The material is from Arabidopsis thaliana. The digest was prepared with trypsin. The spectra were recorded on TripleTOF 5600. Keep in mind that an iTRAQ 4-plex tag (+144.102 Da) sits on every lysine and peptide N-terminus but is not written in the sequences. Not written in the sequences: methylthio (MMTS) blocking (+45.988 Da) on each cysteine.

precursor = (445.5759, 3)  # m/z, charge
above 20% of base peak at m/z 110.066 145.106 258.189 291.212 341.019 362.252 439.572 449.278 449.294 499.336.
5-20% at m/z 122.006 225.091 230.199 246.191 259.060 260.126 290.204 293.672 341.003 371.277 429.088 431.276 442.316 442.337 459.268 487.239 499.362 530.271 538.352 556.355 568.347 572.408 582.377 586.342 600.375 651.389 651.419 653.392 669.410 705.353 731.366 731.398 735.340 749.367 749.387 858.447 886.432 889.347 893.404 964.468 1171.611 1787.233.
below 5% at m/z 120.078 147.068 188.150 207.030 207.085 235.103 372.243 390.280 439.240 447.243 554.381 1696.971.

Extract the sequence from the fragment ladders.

Precursor: m/z 445.5759; charge: 3+; neutral mass: 1333.706 Da.

y-ion ladder, read starting at the C-terminus, from H2O plus a proton (19.018):
y1 291.212: +272.194 = K(+144.10)
y2 362.252: +71.040 = A
y3 449.278: +87.026 = S
y4 586.342: +137.064 = H
y5 735.340: +148.998 = C(+45.99)
y7 893.404: +158.064 = a gap that may be A + S, or G + T (this step gives no order)
Remainder from the last y ion to MH+: 441.31 = a gap that this step does not resolve

b ions: N-terminus first, starting mass one proton (1.007):
b1 258.189: +257.182 = L/I with the terminal +144.10
b2 371.277: +113.088 = L/I
b3 442.316: +71.039 = A
b4 499.336: +57.020 = G
b5 600.375: +101.039 = T
b6 749.387: +149.012 = C(+45.99)
b7 886.432: +137.045 = H
Spacing between the final b ion and MH+ minus water: 430.27 = a gap that this step does not resolve

The matched peptide is ILAGTCHSAK, calculated mass 1333.709 Da. These steps cannot tell L from I.

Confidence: 99%
Annotated peaks:
291.212  y1
362.252  y2
449.278  y3
586.342  y4
293.672  y4^2+
735.340  y5
893.404  y7
258.189  b1
371.277  b2
442.316  b3
499.336  b4
600.375  b5
749.387  b6
886.432  b7
487.239  b8^2+
431.276  y3-18
530.271  y9-18^2+
582.377  b5-18
731.366  b6-18
230.199  a1
858.447  a7
439.572  precursor-18^3+